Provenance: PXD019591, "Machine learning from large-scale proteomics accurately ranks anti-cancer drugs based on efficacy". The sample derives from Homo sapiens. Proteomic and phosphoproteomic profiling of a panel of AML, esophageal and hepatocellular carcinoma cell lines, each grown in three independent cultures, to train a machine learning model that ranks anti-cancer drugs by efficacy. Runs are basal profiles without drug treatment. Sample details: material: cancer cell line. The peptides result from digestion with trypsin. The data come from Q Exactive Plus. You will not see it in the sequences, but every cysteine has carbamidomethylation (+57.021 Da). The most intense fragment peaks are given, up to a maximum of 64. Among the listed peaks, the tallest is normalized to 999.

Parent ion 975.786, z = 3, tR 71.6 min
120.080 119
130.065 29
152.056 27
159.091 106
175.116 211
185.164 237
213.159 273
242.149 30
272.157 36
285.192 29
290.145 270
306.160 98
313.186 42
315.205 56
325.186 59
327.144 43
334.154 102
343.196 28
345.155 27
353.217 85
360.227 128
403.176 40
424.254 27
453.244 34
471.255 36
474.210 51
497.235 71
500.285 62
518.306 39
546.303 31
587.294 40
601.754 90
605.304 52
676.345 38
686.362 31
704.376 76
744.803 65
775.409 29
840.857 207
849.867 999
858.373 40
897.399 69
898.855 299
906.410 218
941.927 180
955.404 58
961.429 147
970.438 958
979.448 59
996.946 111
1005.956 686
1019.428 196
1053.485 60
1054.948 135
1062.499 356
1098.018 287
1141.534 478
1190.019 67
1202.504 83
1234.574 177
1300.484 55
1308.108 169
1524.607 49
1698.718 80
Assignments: 175.116 [y(1)], 290.145 [y(2)], 1300.484 [y(10)], 898.855 [y(15) 2+], 955.404 [y(16) 2+], 1019.428 [y(18) 2+], 1054.948 [y(19) 2+], 213.159 [b(2)], 360.227 [b(3)], 546.303 [b(4)], 704.376 [b(6)], 858.373 [y(7)-NH3], 1202.504 [y(10)-H3PO4], 601.754 [y(10)-H3PO4 2+], 744.803 [y(13)-H3PO4 2+], 1698.718 [y(15)-H3PO4], 849.867 [y(15)-H3PO4 2+], 906.410 [y(16)-H3PO4 2+], 941.927 [y(17)-H3PO4 2+], 970.438 [y(18)-H3PO4 2+], 1005.956 [y(19)-H3PO4 2+], 1062.499 [y(20)-H3PO4 2+], 1098.018 [y(21)-H3PO4 2+], 1141.534 [y(22)-H3PO4 2+], 1234.574 [y(23)-H3PO4 2+], 1308.108 [y(24)-H3PO4 2+], 686.362 [b(6)-H2O], 185.164 [a(2)], 242.149 [int. LAG], 306.160 [int. FW-CO], 313.186 [int. ALAG], 325.186 [int. PLN], 327.144 [int. WSA-H2O], 334.154 [int. FW], 343.196 [int. SALA], 345.155 [int. WSA], 497.235 [int. PLNGD], 120.080 [F immonium], 159.091 [W immonium]
Best candidate: VIFWSALAGAIPLNGDS[Phospho]EEEANRDDR
Confidence: 99%
Molecular formula: C123H190N35O46P
Monoisotopic mass: 2924.3342 Da
Bonds covered: 11 of 25
Protein match: Large subunit GTPase 1 homolog (LSG1, Q9H089)
Residues: 236-261
Species: Homo sapiens
Measured neutral mass: 2924.336 Da